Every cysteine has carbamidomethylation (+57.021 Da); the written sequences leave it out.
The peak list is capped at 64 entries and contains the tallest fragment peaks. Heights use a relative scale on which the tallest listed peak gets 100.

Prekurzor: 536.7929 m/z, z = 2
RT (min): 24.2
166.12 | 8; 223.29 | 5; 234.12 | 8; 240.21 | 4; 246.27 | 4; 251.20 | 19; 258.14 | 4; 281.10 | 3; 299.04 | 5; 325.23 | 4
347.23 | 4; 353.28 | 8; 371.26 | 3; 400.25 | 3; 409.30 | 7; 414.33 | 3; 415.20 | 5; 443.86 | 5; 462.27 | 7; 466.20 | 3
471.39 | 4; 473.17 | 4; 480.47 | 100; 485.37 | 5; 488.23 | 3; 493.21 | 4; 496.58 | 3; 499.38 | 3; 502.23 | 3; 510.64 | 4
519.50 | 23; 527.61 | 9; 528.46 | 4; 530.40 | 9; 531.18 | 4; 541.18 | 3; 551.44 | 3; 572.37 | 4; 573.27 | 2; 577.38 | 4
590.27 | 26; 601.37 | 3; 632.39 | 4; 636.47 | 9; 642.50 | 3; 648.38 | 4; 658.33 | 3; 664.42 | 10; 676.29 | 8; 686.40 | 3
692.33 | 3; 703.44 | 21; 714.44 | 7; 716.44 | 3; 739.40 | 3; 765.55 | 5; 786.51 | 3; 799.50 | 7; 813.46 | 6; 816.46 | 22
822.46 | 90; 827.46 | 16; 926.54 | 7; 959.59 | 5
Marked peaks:
y(2) +VK 246.27
y(6) 636.47
y(7) +E 765.55
y(8) +G 822.46
y(9) +H 959.59
y(9)^2+ 480.47
b(2) +LH 251.20
b(6) 551.44
b(7) +L 664.42
b(8) +Y 827.46
b(9) +V 926.54
a(2) 223.29
a(8) 799.50
precursor-H2O^2+ 527.61
Candidates, best first: {"LHGEGGLYVK": "99%"}
Modifications: none | Chemical formula: C49H77N13O14 | Precursor mass error: -0.0 ppm | Observed mass: 1071.571 Da | Residues whose order the peaks leave open: none

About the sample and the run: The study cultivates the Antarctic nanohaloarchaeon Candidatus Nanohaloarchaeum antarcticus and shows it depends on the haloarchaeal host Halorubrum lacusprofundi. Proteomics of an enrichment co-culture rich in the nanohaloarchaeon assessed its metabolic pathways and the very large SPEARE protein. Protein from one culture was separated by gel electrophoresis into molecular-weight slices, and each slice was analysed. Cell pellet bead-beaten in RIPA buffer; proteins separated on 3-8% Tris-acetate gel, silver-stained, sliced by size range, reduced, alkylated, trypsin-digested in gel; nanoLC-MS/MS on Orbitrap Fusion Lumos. Conditions of this sample: run type: fraction series; organism: Candidatus Nanohaloarchaeum antarcticus with Halorubrum lacusprofundi (enrichment co-culture); material: cells (whole cell protein extract); extract: SDS-PAGE gel slice, in-gel trypsin digest; fraction: gel slice 52-95 kDa. The digest was prepared with trypsin. Run on Orbitrap Fusion Lumos. The fragment scans are low resolution (about ±0.5 m/z).